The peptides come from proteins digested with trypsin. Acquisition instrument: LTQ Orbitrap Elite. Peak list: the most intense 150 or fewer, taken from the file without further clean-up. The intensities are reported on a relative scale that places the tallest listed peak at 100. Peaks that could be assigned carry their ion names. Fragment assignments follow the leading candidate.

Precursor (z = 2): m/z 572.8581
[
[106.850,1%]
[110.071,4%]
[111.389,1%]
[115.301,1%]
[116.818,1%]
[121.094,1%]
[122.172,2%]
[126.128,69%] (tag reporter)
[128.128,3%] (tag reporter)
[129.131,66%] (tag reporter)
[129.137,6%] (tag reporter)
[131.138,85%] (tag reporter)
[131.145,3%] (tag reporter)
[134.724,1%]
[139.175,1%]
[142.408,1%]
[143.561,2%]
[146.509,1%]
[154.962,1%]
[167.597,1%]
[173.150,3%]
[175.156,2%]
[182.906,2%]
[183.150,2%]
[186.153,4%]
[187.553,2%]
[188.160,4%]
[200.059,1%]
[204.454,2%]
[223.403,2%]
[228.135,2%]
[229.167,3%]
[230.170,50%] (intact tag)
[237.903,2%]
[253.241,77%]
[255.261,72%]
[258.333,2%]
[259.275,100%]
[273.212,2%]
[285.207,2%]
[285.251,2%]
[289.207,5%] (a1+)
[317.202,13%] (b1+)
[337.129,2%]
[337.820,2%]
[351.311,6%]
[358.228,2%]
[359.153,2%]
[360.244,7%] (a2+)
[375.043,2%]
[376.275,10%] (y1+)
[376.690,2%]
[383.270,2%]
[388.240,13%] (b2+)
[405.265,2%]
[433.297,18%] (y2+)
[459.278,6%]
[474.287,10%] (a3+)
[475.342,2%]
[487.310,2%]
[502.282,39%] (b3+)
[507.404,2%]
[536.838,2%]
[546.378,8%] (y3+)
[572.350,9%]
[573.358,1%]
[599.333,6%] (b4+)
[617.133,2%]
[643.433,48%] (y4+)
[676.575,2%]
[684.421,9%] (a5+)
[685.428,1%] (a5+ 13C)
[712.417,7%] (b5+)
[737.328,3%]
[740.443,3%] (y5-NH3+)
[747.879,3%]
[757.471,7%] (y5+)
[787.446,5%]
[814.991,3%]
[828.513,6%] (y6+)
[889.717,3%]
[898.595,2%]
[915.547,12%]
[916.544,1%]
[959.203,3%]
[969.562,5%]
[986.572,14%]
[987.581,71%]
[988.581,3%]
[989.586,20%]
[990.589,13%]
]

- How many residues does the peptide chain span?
  It has 7 residues.

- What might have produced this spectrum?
  [+229.1629]-SANPLGK[+229.1629] - 0.99

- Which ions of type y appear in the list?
  y1, y2, y3, y4, y5 and y6.